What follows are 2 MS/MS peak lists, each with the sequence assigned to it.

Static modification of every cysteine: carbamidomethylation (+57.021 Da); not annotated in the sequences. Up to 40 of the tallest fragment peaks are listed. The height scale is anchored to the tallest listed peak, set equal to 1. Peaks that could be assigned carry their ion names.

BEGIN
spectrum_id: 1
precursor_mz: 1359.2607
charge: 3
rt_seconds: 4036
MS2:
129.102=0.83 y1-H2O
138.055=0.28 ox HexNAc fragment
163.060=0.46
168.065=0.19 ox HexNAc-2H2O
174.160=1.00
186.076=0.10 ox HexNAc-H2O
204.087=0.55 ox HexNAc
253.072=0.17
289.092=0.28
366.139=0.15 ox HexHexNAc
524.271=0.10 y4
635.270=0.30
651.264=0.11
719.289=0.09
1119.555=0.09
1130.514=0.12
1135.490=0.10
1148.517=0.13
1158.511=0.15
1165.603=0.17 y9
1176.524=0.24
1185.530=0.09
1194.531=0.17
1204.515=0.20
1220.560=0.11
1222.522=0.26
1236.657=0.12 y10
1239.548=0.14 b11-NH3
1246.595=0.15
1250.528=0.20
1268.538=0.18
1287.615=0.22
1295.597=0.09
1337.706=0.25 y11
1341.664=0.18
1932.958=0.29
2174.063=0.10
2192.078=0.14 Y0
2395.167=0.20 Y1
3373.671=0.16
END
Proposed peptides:
- YVYNDTVTATQWLIDYVK plus an N-glycan near 1882 Da; its composition is open, taking the precursor as the M+2 isotope peak (90%)

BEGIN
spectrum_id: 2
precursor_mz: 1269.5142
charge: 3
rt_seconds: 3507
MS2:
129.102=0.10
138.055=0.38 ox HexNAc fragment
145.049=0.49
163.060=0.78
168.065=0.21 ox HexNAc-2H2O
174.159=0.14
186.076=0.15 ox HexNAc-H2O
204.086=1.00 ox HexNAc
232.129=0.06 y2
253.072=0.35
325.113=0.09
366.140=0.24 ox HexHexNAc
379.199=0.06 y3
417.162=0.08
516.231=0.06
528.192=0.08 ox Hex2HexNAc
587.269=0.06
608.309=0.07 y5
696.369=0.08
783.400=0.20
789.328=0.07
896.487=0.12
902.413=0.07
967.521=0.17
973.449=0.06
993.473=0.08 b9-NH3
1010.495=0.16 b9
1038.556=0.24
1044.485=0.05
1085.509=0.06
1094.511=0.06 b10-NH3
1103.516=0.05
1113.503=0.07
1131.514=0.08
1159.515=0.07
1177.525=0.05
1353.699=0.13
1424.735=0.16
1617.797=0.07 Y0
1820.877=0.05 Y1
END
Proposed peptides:
- AYTINSFN(HexNAc2Hex11)VTQFNV (90%)
Elemental formula: C156H244N20O88 | Intensity explained: 41% | Residues whose order the peaks leave open: A1-V9, T10-Q11, N13-V14

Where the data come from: Protease used: trypsin.